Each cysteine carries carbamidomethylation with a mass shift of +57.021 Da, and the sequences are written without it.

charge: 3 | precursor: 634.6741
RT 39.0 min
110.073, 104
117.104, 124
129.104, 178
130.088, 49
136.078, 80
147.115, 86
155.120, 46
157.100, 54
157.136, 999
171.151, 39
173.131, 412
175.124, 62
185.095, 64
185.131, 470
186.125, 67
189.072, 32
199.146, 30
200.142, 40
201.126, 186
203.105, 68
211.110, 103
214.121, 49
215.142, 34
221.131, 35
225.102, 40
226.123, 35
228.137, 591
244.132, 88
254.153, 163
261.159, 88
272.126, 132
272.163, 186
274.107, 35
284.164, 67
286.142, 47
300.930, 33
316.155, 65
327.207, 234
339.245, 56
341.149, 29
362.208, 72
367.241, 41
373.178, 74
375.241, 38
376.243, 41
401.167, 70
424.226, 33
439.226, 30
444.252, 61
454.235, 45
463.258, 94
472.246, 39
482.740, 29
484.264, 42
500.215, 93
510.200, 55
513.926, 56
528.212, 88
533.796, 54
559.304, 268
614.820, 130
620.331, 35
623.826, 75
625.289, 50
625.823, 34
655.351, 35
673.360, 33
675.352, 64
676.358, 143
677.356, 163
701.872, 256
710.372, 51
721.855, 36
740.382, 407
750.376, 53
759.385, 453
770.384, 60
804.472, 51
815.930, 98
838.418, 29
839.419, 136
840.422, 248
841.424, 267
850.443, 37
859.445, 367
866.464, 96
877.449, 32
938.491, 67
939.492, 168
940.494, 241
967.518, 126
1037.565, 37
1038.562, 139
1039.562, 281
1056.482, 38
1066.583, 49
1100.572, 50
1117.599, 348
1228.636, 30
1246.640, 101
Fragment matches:
y1+ +K 147.115
y2+ +N 261.159
y3+ +T 362.208
y4+ +T 463.258
y7+ +KNV 804.472
y10+ +PTD 1117.599
y10++ 559.304
y11+ +E 1246.640
y11++ 623.826
y12++ +V 673.360
y13++ +G 701.872
y14++ +D 759.385
y15++ +I 815.930
y16++ +S 859.445
b2+ +AL 185.131
b3+ +S 272.163
y1-H2O+ 129.104
y1-NH3+ 130.088
y2-NH3+ 244.132
y10-NH3+ 1100.572
y11-H2O+ 1228.636
y11-H2O++ 614.820
y14-H2O++ 750.376
y16-H2O++ 850.443
b3-H2O+ 254.153
b4-H2O+ 367.241
a2+ 157.136
internal GV 157.100
internal LS-CO 173.131
internal TT-H2O 185.095
internal NV-CO 186.125
internal LS 201.126
internal TT 203.105
internal NV 214.121
internal DGV 272.126
internal IDG 286.142
internal SID 316.155
internal SIDG 373.178
internal PTDKNV 655.351
Ranked matches:
1. ALSIDGVEPTDKNVTTNK [0.99]
Monoisotopic mass: 1900.9742 Da | Precursor error: +13.8 ppm | Bond coverage: 12 of 17 | Observed mass: 1901.000 Da | Stretches of unproven order: A1-L2, P9-D11, K12-V14

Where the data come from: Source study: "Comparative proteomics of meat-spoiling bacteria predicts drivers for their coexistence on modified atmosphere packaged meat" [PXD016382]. Recorded for this sample: material: bacterial cells; medium: meat simulation medium; time: exponential growth phase. The protease here was trypsin. Which instrument and fragmentation? Q Exactive HF-X and HCD.